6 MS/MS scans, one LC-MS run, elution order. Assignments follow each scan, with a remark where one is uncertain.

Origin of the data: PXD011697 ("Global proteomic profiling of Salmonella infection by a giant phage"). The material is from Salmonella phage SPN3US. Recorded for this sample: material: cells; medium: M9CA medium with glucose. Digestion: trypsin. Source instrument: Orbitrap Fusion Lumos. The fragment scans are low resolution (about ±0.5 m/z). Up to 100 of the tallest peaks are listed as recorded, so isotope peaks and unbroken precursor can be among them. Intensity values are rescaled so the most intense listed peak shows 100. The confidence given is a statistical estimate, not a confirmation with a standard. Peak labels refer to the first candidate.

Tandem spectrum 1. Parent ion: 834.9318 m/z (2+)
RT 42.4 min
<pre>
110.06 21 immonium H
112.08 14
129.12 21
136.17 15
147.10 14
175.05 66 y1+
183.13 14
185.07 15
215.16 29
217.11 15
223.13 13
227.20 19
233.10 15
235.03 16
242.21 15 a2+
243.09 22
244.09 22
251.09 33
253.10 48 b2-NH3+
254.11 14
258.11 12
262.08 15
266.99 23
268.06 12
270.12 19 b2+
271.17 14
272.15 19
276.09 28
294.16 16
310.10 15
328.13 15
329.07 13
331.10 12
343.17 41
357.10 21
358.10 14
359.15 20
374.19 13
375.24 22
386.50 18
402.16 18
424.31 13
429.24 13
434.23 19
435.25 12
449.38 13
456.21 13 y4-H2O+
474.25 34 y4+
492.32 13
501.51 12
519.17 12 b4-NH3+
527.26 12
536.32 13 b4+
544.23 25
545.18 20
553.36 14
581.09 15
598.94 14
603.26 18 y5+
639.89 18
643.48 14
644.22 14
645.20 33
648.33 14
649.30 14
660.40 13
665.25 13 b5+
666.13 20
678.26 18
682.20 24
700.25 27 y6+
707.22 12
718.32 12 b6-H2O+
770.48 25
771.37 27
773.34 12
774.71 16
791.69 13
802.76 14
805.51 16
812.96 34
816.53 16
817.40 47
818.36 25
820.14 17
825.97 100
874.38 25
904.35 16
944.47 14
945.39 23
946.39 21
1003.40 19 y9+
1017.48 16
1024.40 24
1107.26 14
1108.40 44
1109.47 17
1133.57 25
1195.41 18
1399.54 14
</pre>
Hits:
- LRHEEAMTPETVVR selected as M+1, 99%

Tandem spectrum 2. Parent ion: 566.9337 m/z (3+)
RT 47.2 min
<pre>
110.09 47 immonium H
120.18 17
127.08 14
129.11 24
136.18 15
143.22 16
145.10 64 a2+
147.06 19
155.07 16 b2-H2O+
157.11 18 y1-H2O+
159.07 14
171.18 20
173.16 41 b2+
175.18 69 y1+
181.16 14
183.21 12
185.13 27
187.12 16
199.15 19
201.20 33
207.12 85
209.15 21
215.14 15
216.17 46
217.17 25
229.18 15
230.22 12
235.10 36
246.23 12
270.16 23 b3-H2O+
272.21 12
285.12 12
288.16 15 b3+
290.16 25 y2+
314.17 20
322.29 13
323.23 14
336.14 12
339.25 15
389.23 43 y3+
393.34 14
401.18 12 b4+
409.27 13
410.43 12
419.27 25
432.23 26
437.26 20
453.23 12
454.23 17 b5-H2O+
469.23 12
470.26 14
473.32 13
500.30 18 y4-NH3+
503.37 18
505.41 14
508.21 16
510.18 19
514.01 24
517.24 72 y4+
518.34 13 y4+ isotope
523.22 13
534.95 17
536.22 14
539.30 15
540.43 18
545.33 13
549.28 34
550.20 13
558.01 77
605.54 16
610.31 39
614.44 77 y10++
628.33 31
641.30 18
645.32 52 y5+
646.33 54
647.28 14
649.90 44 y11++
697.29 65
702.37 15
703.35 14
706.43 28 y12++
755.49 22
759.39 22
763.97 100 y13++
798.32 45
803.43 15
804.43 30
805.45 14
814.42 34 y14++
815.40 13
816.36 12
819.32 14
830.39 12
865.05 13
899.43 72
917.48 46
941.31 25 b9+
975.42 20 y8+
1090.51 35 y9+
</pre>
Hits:
- ATDIAHN[Deamidated]C[Carbamidomethyl]GLQQVDR, 85%
- ATDIAHNC[Carbamidomethyl]GLQ[Deamidated]QVDR, 10%
These differ only in where the modification sits.

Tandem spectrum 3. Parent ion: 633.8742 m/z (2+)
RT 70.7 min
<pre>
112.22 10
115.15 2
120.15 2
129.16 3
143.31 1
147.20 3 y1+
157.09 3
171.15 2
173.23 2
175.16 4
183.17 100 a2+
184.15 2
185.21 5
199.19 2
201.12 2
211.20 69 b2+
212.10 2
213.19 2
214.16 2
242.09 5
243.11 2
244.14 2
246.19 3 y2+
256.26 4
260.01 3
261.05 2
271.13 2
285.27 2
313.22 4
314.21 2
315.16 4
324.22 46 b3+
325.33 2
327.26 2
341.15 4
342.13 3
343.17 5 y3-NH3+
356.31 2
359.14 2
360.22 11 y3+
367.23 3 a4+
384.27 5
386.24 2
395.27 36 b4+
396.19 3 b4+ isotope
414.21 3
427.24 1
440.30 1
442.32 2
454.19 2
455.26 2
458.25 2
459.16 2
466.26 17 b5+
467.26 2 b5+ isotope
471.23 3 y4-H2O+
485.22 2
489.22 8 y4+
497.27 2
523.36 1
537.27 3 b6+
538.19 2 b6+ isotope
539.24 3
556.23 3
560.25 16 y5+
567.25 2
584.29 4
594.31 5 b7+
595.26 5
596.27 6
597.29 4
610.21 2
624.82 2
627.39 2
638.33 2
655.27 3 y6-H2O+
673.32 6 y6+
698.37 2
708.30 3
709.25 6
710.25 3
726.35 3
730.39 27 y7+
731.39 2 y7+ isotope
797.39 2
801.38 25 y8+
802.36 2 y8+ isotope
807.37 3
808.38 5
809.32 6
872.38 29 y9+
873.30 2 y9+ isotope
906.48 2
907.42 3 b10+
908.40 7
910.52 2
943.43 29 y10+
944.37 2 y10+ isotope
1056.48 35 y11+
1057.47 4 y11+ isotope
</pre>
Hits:
- [Delta:H(2)C(2)]-AILAAAGIAENVK, 90%

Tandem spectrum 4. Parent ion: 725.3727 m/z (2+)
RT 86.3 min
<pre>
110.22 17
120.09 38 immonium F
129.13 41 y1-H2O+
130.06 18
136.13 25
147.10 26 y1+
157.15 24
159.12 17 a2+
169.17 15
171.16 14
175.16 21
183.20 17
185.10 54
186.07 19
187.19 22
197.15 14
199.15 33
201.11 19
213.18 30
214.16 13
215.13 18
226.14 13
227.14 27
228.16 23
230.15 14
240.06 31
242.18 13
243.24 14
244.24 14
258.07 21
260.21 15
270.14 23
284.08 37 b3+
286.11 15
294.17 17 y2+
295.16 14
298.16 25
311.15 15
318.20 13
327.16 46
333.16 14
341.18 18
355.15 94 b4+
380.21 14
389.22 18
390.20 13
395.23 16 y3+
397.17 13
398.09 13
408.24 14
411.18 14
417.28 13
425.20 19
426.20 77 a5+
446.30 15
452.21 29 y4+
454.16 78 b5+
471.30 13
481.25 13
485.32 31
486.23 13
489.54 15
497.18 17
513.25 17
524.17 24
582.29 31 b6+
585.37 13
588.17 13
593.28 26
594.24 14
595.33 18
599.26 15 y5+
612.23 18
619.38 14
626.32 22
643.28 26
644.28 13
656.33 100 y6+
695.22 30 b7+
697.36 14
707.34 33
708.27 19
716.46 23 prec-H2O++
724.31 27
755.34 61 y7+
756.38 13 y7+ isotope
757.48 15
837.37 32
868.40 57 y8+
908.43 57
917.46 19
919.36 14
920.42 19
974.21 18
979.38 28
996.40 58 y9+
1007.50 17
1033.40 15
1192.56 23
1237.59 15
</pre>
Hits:
- EGD[Dehydrated]AVQLVGFGTFK, 65%
- E[Dehydrated]GDAVQLVGFGTFK, 20%
These differ only in where the modification sits.

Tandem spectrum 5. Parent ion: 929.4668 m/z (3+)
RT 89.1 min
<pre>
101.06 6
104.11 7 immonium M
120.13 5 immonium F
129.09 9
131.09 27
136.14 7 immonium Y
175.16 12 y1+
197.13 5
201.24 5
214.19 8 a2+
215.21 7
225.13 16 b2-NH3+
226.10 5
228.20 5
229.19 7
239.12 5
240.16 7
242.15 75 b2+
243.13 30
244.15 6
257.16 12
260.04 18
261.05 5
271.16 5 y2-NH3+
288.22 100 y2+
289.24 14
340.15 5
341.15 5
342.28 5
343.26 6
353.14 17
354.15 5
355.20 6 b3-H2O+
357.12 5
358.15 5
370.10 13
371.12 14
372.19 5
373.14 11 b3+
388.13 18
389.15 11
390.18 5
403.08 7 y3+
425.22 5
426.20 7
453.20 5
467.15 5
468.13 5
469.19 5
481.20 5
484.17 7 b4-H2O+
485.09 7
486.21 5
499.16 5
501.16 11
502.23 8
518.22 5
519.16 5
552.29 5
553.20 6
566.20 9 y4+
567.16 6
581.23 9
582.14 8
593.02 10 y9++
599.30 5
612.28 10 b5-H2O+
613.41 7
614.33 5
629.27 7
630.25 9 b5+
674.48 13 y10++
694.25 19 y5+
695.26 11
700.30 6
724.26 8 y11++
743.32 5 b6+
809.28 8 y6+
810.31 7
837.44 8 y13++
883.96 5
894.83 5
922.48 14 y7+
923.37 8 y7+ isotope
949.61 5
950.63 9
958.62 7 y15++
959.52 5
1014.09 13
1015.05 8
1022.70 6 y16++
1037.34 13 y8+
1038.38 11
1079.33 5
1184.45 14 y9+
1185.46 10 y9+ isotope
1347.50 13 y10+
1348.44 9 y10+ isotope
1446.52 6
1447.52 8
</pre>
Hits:
- LQMQ[Deamidated]QLQQNNIVYFDLDKYDIR, 55%
- LQMQQ[Deamidated]LQQNNIVYFDLDKYDIR, 30%
- LQMQQLQQN[Deamidated]NIVYFDLDKYDIR, 5%
These differ only in where the modification sits.

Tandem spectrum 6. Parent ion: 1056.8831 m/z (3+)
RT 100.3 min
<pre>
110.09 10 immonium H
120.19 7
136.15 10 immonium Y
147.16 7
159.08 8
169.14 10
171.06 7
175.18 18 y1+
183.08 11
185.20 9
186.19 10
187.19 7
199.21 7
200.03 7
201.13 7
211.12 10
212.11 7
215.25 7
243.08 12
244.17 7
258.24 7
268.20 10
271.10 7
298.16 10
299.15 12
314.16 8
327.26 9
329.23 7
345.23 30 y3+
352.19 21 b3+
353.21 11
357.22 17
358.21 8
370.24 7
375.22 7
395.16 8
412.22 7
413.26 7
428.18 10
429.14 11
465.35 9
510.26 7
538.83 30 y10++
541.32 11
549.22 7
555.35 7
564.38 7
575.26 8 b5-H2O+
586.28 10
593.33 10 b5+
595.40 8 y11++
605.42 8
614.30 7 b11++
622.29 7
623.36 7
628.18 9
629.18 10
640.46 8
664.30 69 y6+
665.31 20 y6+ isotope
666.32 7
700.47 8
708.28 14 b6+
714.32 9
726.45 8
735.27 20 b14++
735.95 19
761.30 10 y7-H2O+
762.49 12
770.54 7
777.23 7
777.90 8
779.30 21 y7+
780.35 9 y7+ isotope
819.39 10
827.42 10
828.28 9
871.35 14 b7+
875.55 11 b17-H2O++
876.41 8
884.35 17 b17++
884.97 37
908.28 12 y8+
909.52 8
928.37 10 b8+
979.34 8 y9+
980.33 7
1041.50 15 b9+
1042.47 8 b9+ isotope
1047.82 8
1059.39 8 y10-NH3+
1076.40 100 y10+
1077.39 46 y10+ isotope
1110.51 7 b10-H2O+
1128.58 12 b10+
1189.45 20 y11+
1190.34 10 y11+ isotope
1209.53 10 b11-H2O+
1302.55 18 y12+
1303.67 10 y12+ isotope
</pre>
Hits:
- TLHLQDYGLSVGNAANLVILPAEN[Deamidated]GFDAVR, 95%